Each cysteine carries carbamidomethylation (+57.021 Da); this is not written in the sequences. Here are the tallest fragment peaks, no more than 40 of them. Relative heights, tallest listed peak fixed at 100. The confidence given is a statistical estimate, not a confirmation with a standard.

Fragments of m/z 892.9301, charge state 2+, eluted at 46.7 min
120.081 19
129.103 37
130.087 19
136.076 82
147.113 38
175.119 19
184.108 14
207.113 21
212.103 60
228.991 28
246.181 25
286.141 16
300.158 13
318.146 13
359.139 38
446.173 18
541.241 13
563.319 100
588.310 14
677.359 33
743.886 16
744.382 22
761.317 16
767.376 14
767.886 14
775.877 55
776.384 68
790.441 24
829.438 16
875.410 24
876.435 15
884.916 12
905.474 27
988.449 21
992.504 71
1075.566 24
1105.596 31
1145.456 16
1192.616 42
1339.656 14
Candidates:
- YAPNM(+15.99)SLSDINPGYVK (very high, 99%)
Theoretical neutral mass: 1783.8451 Da | Measured neutral mass: 1783.846 Da
Peak assignments:
- y5, 563.319
- Imm-Y, 136.076
- y9, 992.504
- y14++ isotope, 776.384
- int PN, 212.103
- y14++, 775.877
- y11, 1192.616
- y1, 147.113
- int PNM(+15.99), 359.139
- y1-H2O, 129.103
- y6, 677.359
- y10, 1105.596
- y8, 905.474
- y2, 246.181
- y7, 790.441
- a2, 207.113
- y1-NH3, 130.087
- int PNM(+15.99)S, 446.173
- int PN-CO, 184.108
- y14-NH3++, 767.376
- y12, 1339.656
- y11-NH3++, 588.310
- int PGY, 318.146

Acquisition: Sample details: organism: Metallosphaera javensis and Candidatus Micrarchaeota ARM-1; material: whole cells; treatment: co-culture with symbiont ARM-1. Cleavage enzyme: trypsin. Peptides were fragmented with HCD and the spectra were recorded on Orbitrap Exploris 480.